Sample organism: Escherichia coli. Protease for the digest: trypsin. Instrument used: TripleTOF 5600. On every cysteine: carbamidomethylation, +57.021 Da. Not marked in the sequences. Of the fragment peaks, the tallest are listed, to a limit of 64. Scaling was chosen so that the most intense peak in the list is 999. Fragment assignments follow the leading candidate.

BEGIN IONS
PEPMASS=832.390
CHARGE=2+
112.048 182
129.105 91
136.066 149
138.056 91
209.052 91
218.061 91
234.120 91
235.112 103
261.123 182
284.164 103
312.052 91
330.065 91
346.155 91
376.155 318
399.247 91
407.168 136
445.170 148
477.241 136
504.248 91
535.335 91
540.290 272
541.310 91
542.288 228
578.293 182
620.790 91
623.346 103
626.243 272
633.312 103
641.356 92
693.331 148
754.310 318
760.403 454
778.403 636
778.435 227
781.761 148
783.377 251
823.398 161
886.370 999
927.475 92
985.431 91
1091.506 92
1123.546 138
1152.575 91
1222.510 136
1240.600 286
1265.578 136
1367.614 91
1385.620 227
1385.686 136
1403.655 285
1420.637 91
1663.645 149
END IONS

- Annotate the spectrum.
  261.123 is y2, 346.155 is b3-H2O, 376.155 is int PYD, 477.241 is b4, 542.288 is int PEITT, 578.293 is b5, 620.790 is b11^2, 626.243 is y5, 641.356 is int PEITTV, 693.331 is b12-H2O^2, 754.310 is int PYDSYQ, 760.403 is b7-H2O, 778.403 is b7, 886.370 is y7, 985.431 is y8, 1240.600 is b11, 1385.620 is b12-H2O, 1403.655 is b12

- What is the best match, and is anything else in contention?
  HPEITTVPYDSYQN
Confidence: high